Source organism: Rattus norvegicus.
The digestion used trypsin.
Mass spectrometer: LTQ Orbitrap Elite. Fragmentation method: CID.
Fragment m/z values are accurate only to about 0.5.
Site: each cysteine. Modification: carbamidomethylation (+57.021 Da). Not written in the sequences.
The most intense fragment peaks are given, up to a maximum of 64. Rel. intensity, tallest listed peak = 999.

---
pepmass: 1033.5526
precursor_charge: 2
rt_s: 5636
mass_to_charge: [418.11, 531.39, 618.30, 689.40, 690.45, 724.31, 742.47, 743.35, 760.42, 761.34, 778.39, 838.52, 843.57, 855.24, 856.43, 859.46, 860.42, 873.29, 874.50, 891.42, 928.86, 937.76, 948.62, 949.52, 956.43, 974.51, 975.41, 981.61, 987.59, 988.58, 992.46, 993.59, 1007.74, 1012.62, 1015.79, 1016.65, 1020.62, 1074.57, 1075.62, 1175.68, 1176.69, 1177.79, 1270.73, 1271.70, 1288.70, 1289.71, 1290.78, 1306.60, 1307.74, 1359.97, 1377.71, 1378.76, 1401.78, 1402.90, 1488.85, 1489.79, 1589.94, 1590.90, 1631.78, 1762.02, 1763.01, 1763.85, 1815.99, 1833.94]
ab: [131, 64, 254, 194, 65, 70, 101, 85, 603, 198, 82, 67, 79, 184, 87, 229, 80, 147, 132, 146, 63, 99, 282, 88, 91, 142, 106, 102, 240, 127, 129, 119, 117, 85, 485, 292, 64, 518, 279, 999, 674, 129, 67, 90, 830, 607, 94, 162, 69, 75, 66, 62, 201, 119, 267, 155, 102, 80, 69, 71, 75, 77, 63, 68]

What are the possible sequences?
SSSTNTSLLTSQVAASLLASK
Probability: 99%
Alternatives: none

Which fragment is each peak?
418.11 y4; 531.39 y5; 618.30 y6; 689.40 y7; 690.45 y7 13C; 742.47 y8-H2O; 760.42 y8; 778.39 b8; 843.57 y17-H2O++; 859.46 y9; 860.42 y9 13C; 873.29 b9-H2O; 891.42 b9; 974.51 b10-H2O; 987.59 y10; 988.58 y10 13C; 992.46 b10; 1074.57 y11; 1075.62 y11 13C; 1175.68 y12; 1176.69 y12 13C; 1270.73 y13-H2O; 1271.70 y13-NH3; 1288.70 y13; 1289.71 y13 13C; 1306.60 b13; 1307.74 b13 13C; 1377.71 b14; 1378.76 b14 13C; 1401.78 y14; 1402.90 y14 13C; 1488.85 y15; 1489.79 y15 13C; 1589.94 y16; 1590.90 y16 13C; 1631.78 b17-NH3; 1762.02 b18; 1763.01 b18 13C; 1815.99 b19-NH3

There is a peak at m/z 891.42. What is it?
The annotation at m/z 891.42 is b9, which stands for the first 9 residues (SSSTNTSLL), charge 1+.

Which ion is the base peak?
m/z 1175.68 is labelled y12, which refers to the last 12 residues (TSQVAASLLASK), charge 1+.

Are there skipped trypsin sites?
No missed cleavages.